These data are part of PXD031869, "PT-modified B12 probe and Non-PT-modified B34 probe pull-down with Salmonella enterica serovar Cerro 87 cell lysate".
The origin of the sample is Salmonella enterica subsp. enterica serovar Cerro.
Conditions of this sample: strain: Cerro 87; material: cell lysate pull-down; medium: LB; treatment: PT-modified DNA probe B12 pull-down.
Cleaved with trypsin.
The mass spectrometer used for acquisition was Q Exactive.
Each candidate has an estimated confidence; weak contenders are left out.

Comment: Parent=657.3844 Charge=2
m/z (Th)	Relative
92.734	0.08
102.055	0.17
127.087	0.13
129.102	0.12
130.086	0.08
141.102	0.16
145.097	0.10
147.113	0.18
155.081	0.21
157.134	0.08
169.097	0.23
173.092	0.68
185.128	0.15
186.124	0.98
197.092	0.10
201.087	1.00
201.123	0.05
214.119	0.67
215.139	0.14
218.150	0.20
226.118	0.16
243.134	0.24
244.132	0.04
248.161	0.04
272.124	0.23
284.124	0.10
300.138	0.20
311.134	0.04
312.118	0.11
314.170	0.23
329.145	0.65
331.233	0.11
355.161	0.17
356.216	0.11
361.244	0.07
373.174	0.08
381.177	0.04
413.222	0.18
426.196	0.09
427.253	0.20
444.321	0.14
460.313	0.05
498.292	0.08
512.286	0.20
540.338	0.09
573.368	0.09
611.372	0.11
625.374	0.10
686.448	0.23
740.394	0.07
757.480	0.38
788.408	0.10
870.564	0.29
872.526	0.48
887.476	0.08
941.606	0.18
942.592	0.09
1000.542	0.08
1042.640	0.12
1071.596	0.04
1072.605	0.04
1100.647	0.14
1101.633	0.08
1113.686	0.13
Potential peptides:
- AEATALALELLAK - 0.99
Elemental formula: C59H104N14O19
Theoretical neutral mass: 1312.7602 Da
Precursor error: -4.5 ppm
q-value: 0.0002
Protein's organism: Salmonella enterica
Matched peaks:
b2 201.087
a2 173.092
y7 757.480
y8 870.564
int. ALE 314.170
b3 272.124
y6 686.448
int. LALE 427.253
y2 218.150
y1 147.113
y9 941.606
imm. E 102.055
b4-H2O 355.161
y4 444.321
y11 1113.686
y1-H2O 129.102
y10 1042.640
y3 331.233
int. LEL 356.216
b5-H2O 426.196
y5 573.368
y1-NH3 130.086
b4 373.174
y2-NH3 201.123
a3 244.132